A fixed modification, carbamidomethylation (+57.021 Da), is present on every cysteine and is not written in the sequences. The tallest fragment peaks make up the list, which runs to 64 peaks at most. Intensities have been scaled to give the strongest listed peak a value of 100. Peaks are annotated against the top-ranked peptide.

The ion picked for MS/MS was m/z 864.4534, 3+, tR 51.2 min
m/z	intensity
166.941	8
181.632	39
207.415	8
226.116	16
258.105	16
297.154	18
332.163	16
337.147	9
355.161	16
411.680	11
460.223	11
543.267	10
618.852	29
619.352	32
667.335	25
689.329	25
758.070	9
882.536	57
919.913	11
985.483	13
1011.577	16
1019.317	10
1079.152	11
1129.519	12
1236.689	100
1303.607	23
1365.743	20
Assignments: y8 = 882.54, y9 = 1011.58, y11 = 1236.69, y11(2+) = 618.85, y12 = 1365.74, b3 = 332.16, b4 = 460.22, b6 = 689.33, b9 = 985.48, b5-H2O = 543.27, internal-QP = 226.12, internal-QPA = 297.15, internal-QEP = 355.16, y11(2+) iso1 = 619.35
First choice: M(ox)ALQTQPAQLQEPQEPLSTLRPV
Chance of being right: 90%
Other possibilities: none found
Mods: oxidation on M1 | Molecular formula: C112H187N31O37S | Monoisotopic mass: 2590.3425 Da | Precursor mass error: -1.6 ppm | Bond coverage: 8 of 22 | Precursor neutral mass: 2590.338 Da | Termini: one end was not made by the enzyme

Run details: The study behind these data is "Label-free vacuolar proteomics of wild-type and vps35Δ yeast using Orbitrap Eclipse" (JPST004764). Biological source: Saccharomyces cerevisiae. Experimental condition: strain: BY4741; material: isolated vacuoles; genotype: wild type; time: stationary phase. Digestion: trypsin. Fragmentation: HCD; instrument: Orbitrap Eclipse.